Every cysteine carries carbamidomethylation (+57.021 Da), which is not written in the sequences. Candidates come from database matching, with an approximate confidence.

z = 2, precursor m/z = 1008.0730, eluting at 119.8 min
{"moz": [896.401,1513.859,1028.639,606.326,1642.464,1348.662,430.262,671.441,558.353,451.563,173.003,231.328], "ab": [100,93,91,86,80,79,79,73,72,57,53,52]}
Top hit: TISSIQEDLPFLLKPSVK (prob. 0.90)
Modifications: none
Formula: C93H155N21O28
Theoretical neutral mass: 2014.1350 Da
Backbone bonds with an ion: 5 of 17
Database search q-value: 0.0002
Protein match: Protocadherin beta-16 (PCDHB16, Q9NRJ7)
Residues the ladder does not order: T1-I5, Q6-L9, P10-L12, P15-K18
Peak labels: 430.262: y4 | 558.353: y5 | 671.441: y6 | 1028.639: y9 | 1513.859: y13

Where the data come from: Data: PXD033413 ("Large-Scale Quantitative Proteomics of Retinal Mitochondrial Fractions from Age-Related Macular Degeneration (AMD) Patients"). Sample source (organism): Homo sapiens. Protein cleavage by trypsin. The instrument in this experiment was Orbitrap Fusion Lumos.